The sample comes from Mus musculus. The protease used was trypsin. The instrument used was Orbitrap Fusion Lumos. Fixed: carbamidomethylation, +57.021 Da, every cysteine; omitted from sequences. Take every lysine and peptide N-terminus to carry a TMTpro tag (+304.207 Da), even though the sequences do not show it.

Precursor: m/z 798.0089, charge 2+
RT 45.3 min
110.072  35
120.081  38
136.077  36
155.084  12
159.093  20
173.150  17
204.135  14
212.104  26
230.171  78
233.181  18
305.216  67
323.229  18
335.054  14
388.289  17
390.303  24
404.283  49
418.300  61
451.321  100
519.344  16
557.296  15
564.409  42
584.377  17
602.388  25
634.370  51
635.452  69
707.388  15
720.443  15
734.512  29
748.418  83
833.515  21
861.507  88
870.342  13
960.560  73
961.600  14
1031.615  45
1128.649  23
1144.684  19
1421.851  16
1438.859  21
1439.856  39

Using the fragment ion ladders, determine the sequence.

The neutral mass of the precursor (m/z 798.0089, 2+) is 1594.003 Da.

Here is the y series, read from the C-terminus and starting from water plus a proton (19.018):
y1 451.321: +432.303 = K(+304.21)
y2 564.409: +113.088 = L/I
y3 635.452: +71.043 = A
y4 734.512: +99.060 = V
From the last y ion to the intact peptide (MH+): 860.50 = a gap, left open

b ions, from the N-terminus, starting at a proton (1.007):
b1 418.300: +417.293 = L/I with the terminal +304.21
b2 519.344: +101.044 = T
b3 634.370: +115.026 = D
b4 748.418: +114.048 = N
b5 861.507: +113.089 = L/I
b6 960.560: +99.053 = V
b7 1031.615: +71.055 = A
b8 1144.684: +113.069 = L/I
Last b ion to MH+ minus water: 432.32 = K(+304.21)

Peptide match LTDNLVALK; calc. mass 1593.995 Da. The mass differences alone cannot distinguish L from I.

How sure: 0.99
Peak labels: 305.22 -> intact tag, 390.30 -> a1, 418.30 -> b1, 451.32 -> y1, 519.34 -> b2, 564.41 -> y2, 634.37 -> b3, 635.45 -> y3, 734.51 -> y4, 748.42 -> b4, 861.51 -> b5, 960.56 -> b6, 1031.62 -> b7, 1144.68 -> b8